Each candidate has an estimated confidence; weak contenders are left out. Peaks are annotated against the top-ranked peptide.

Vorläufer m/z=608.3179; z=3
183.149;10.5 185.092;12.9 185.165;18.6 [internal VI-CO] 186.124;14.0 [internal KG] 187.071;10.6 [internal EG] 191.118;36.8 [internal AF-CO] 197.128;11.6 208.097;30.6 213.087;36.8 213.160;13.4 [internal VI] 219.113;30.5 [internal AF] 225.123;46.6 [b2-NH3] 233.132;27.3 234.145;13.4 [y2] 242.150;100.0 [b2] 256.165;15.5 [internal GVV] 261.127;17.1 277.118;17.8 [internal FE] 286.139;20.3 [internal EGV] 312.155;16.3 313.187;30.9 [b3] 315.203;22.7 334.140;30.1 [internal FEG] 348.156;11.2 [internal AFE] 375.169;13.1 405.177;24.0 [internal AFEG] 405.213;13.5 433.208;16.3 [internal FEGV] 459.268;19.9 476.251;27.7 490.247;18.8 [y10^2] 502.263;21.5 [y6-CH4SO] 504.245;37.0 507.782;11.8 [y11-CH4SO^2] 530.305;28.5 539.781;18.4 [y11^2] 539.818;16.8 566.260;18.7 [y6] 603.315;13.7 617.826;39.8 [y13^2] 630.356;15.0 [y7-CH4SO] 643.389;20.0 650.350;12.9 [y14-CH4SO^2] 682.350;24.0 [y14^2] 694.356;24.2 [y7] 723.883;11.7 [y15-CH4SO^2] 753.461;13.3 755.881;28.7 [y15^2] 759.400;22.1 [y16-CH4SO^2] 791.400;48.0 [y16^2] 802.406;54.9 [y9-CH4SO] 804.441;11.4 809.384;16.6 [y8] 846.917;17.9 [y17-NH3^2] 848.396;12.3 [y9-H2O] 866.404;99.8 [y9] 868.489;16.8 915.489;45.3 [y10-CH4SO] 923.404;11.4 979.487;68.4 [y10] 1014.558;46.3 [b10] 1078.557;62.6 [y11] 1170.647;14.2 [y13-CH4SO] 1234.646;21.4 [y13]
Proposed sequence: LQAFEGVVIGDKGM[+15.9949]GASK, 0.99
Elemental formula: C79H131N21O26S; Share of listed intensity explained: 74%; Protein match: Large ribosomal subunit protein bL19 (rplS, Q8KD91); Organism: Chlorobaculum tepidum
Probably mixed in: M[+15.9949]LNVVGDPIDGKGPVPAK, 3+, precursor 608.33. Ions: 261.127 b2, 315.203 y3, 375.169 b3, 753.461 y8, 868.489 y9

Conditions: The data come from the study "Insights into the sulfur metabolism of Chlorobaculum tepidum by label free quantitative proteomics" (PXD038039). The specimen is from Chlorobaculum tepidum TLS. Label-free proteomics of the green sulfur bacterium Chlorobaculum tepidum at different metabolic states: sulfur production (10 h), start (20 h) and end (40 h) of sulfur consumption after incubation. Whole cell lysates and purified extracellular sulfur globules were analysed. The sample: material: whole cell lysate; time: 20 hours post incubation. Protein cleavage by trypsin. Peptide fragmentation: HCD.